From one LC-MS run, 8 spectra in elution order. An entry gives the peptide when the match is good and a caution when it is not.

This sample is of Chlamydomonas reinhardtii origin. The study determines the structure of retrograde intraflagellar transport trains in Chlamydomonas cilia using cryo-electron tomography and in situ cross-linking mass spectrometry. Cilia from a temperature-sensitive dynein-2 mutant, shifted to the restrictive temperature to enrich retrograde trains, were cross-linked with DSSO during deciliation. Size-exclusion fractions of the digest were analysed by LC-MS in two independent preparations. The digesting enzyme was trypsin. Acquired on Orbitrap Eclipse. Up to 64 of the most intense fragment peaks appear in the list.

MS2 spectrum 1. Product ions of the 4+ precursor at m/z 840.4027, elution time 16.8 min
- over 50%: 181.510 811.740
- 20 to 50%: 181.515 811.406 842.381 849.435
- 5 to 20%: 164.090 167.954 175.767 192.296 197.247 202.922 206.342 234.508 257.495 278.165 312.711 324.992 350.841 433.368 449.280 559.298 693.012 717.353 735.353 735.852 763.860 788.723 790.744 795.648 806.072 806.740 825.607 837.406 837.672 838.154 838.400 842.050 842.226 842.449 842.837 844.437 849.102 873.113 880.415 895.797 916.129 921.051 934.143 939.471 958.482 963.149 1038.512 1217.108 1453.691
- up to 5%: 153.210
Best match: not identified

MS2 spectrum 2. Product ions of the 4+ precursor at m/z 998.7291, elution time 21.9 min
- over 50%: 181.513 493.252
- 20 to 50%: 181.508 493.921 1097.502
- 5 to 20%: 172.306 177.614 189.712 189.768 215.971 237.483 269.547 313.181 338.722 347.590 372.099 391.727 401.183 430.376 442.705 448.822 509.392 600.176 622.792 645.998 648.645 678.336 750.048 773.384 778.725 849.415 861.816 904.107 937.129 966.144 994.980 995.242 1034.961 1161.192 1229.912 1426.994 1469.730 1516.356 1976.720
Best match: unknown

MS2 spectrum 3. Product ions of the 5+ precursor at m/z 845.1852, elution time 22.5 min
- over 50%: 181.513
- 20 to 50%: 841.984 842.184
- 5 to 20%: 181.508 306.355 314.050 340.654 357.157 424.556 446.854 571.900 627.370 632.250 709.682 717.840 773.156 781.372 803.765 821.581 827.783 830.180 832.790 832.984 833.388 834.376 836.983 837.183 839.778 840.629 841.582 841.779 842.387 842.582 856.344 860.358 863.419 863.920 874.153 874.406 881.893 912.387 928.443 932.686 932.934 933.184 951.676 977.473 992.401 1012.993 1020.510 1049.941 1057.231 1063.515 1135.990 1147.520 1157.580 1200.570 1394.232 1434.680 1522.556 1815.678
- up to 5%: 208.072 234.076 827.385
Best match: unknown

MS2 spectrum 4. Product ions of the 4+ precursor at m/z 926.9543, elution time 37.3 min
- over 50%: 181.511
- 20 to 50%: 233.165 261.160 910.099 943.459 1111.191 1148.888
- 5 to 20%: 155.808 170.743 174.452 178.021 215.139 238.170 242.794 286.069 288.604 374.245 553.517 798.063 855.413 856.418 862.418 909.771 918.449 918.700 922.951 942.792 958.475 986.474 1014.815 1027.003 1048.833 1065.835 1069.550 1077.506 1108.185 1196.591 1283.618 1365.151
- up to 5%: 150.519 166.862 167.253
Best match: FLITSTSEVYGDPLEHPQRETYWGNVNPIGER, 0.90
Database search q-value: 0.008
Peak annotations:
b2 261.160
y29+++ 1111.191
a2 233.165
y30+++ 1148.888
y23+++ isotope 910.099
y20++ 1196.591
y26+++ 1014.815
y24+++ 942.792
y23+++ 909.771
y17++ 1027.003
y28+++ 1077.506
y16++ 958.475
b22+++ 855.413
y20+++ 798.063
b3 374.245

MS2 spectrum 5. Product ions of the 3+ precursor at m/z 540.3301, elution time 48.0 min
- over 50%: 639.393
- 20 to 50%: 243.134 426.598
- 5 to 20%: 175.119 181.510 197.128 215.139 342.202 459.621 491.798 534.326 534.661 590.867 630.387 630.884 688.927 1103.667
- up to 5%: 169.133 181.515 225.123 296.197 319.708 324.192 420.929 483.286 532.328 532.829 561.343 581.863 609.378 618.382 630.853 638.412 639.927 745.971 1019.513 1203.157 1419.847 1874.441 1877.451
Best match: ELVRRLVAAPPELR, 0.55 / none of these, 0.45
Peak annotations:
y11++ 639.393
y11+++ 426.598
b2 243.134
precursor-H2O+++ isotope 534.661
a2 215.139
precursor-H2O+++ 534.326
y12++ 688.927
y1 175.119
y11-NH3++ 630.884
y12+++ 459.621
b3 342.202
y11-H2O++ 630.387
y10-H2O 1103.667
b2-H2O 225.123
y10++ 561.343
b3-H2O 324.192

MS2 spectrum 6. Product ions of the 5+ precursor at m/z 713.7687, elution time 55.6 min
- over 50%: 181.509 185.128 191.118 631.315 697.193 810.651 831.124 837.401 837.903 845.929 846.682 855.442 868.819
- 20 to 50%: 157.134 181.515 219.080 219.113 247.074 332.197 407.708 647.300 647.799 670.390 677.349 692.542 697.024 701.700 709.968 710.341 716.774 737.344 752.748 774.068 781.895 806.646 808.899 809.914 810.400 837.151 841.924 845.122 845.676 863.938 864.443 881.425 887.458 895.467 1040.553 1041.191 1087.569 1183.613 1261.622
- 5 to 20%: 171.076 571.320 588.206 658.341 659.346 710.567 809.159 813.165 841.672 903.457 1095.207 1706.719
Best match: no peptide assigned

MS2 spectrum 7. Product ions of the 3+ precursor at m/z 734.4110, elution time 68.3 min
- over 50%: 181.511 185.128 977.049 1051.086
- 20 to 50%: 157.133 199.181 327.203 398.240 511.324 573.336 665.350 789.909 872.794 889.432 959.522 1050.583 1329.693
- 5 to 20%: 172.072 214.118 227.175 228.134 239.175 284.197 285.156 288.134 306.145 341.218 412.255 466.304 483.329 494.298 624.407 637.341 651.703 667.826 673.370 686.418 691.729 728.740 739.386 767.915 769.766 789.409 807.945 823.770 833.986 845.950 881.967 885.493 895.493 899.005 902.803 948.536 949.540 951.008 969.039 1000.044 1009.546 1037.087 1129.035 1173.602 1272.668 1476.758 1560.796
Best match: none found

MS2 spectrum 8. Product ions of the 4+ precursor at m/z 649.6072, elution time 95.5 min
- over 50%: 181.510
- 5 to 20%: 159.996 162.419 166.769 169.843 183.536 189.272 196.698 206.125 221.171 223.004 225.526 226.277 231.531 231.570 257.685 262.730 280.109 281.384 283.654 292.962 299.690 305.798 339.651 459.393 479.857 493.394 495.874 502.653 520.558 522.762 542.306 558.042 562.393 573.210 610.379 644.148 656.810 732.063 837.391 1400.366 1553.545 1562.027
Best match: none found